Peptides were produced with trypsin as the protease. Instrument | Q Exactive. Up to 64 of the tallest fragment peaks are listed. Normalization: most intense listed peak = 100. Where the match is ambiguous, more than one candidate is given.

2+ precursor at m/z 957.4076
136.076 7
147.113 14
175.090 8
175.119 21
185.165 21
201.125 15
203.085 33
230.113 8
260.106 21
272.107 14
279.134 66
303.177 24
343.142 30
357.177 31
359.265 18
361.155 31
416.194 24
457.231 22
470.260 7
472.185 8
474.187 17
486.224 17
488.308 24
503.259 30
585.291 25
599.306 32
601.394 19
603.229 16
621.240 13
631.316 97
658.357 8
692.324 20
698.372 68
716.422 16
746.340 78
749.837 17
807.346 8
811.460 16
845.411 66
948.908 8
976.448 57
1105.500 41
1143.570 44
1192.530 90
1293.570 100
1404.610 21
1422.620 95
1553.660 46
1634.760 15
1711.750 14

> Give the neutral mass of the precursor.
1912.801 Da, found by subtracting 1.00728 from the m/z and multiplying the difference by 2.

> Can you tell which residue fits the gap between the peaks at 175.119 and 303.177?
The gap is 128.058, which matches glutamine (Q), residue mass 128.059.

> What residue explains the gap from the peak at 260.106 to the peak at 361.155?
The two peaks differ by 101.049; this matches threonine (T), residue mass 101.048.

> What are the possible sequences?
* MAGTMETSEMVN(deam)GAAEQR 0.99

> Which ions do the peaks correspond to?
175.090: a2; 175.119: y1; 203.085: b2; 230.113: internal-AGT; 260.106: b3; 303.177: y2; 343.142: b4-H2O; 361.155: b4; 474.187: b5-H2O; 486.224: y4-NH3; 503.259: y4; 603.229: b6-H2O; 621.240: b6; 631.316: y6; 746.340: y7; 845.411: y8; 976.448: y9; 1105.500: y10; 1192.530: y11; 1293.570: y12; 1404.610: y13-H2O; 1422.620: y13; 1553.660: y14; 1711.750: y16